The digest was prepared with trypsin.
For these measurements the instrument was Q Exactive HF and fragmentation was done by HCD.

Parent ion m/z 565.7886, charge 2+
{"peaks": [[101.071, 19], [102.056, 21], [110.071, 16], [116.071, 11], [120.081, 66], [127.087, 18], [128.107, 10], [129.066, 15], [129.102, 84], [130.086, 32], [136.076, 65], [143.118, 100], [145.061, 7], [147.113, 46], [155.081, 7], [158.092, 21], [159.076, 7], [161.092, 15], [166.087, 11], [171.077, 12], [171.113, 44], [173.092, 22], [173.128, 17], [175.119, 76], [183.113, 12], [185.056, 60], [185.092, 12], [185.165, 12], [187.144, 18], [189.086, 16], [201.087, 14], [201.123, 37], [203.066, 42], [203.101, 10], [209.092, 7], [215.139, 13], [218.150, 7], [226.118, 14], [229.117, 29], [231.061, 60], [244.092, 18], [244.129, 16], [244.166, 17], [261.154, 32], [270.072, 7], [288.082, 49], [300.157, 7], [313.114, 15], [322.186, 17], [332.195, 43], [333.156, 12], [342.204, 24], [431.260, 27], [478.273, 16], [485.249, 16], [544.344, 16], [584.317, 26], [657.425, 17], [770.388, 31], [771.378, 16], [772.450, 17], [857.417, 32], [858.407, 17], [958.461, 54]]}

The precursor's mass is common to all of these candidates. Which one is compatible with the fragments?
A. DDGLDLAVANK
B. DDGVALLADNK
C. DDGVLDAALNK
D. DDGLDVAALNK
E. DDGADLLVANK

Answer: E
Ion types: b and y; matched: 6 for A, 4 for B, 4 for C, 4 for D and 9 for E.

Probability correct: 0.99
Fragment ions: y1-H2O (129.102) | y1-NH3 (130.086) | y1 (147.113) | a2 (203.066) | b2 (231.061) | int(DGA) (244.092) | y2-NH3 (244.129) | y2 (261.154) | b3-H2O (270.072) | b3 (288.082) | int(ADL) (300.157) | y3 (332.195) | int(DLL) (342.204) | y4 (431.260) | y5 (544.344) | y6 (657.425) | y7 (772.450)